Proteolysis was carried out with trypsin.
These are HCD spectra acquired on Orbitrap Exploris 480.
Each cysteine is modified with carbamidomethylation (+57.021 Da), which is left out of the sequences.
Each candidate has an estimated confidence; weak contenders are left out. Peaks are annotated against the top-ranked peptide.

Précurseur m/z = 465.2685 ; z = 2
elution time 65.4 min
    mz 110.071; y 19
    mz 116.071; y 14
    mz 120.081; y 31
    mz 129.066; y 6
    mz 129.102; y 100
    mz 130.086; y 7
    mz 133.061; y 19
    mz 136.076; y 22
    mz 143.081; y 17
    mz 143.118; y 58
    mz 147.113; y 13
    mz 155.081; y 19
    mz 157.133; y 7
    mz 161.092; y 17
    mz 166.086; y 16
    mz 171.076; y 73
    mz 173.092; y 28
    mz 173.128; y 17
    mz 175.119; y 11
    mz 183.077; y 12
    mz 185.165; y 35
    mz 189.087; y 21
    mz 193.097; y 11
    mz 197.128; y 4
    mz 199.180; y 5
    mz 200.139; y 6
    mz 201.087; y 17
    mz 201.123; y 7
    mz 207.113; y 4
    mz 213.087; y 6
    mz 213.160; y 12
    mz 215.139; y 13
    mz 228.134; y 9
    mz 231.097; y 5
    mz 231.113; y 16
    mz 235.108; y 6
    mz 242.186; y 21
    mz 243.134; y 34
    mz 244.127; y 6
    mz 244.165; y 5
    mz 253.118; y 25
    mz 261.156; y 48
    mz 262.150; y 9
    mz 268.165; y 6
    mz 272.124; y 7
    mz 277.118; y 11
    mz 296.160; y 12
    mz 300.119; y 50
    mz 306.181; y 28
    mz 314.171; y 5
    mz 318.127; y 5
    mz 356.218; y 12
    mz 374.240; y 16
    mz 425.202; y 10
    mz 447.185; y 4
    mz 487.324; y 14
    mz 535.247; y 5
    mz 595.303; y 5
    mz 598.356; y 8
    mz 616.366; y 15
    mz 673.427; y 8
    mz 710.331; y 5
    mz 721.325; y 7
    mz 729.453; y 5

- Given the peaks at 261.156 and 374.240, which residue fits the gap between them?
  The spacing of 113.084 matches leucine or isoleucine (L/I), whose residue mass is 113.084.

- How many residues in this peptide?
  8 residues long.

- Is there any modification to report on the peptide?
  The answer is no.

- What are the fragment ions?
  m/z 133.061: y1
m/z 173.092: a2
m/z 183.077: b2-H2O
m/z 201.087: b2
m/z 244.127: y2-NH3
m/z 244.165: y4^2
m/z 261.156: y2
m/z 296.160: b3-H2O
m/z 314.171: b3
m/z 356.218: int LEL
m/z 374.240: y3
m/z 425.202: b4-H2O
m/z 487.324: y4
m/z 598.356: y5-H2O
m/z 616.366: y5
m/z 729.453: y6

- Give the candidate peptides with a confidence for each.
  EALELLKN (confident)

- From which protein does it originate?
  Alpha-enolase (ENO1, Q9XSJ4), residues 222 to 229.

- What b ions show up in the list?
  b2 and b3.

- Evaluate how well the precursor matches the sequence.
  The m/z calculates to 465.2687, so the error is -0.5 ppm.

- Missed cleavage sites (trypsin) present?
  1, after K7.